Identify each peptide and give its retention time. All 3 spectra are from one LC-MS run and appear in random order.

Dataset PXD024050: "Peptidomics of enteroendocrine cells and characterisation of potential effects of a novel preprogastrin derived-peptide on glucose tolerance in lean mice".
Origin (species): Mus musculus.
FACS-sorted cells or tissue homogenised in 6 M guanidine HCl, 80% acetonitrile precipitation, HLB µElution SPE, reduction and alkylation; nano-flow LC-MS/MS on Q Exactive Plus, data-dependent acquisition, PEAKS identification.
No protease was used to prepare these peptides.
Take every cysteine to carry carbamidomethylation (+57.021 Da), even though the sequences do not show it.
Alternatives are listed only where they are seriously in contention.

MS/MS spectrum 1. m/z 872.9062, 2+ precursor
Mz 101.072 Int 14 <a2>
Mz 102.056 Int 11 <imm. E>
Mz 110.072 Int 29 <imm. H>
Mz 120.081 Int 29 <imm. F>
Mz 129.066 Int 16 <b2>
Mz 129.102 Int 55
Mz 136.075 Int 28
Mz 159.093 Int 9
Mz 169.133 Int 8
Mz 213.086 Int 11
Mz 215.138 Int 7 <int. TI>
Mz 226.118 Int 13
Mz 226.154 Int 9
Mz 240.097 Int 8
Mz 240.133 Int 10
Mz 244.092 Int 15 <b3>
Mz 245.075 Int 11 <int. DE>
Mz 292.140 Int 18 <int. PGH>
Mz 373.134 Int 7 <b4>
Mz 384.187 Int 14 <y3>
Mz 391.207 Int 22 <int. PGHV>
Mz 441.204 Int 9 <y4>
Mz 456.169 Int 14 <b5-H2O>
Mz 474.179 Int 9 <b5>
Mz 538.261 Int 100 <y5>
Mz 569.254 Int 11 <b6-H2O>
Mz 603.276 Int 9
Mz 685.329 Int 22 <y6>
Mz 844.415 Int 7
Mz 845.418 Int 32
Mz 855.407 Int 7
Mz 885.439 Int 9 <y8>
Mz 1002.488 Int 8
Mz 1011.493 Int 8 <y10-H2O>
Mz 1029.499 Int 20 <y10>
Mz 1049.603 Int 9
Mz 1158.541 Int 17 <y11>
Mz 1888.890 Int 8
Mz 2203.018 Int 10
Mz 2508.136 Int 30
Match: AGDETIEGSSLFPGHVE
Estimated confidence: confident
tR = 55.5 min

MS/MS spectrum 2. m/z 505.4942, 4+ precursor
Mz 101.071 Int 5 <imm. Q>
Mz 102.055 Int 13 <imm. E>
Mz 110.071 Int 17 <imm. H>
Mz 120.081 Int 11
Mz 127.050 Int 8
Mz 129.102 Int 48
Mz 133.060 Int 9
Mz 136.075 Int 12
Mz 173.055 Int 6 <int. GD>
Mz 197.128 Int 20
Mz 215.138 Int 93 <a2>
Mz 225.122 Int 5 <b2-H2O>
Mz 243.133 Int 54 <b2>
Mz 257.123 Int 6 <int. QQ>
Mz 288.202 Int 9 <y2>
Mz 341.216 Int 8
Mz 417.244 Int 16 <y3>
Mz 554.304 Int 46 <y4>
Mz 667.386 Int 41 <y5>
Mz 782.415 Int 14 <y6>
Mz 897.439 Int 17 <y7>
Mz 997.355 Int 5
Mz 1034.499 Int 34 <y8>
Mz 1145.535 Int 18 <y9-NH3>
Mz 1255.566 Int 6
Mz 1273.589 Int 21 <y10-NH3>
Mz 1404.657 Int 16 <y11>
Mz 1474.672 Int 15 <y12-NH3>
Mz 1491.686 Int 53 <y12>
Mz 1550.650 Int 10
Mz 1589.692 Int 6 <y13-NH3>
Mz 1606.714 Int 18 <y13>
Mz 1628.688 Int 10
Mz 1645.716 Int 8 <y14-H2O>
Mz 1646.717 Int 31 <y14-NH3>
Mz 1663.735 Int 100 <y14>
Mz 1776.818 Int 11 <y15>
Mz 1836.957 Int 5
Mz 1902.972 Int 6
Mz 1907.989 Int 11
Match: LEIGDSNQQHDDIHERL
Estimated confidence: confident
tR = 39.2 min

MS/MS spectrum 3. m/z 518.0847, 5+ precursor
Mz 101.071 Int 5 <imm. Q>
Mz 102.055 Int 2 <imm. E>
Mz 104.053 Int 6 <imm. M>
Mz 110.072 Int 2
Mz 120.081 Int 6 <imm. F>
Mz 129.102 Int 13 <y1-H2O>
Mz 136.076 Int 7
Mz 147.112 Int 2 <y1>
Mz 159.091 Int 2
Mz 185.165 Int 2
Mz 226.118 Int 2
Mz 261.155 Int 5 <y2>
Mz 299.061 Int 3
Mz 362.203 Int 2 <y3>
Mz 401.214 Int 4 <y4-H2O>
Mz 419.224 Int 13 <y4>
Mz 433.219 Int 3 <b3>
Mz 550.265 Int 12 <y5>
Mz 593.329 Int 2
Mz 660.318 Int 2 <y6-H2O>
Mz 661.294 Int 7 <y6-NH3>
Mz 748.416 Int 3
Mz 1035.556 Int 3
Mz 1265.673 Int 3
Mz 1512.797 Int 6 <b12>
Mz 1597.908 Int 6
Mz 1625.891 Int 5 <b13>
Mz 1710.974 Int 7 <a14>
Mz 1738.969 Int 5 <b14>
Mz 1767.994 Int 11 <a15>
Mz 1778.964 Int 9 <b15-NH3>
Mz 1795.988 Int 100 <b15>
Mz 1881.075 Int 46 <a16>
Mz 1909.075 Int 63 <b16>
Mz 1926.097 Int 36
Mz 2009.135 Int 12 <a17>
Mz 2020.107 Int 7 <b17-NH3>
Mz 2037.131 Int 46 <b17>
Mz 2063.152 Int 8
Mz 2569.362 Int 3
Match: RFEPEKLREGRNIIGLQMGTNK
Estimated confidence: confident
tR = 42.9 min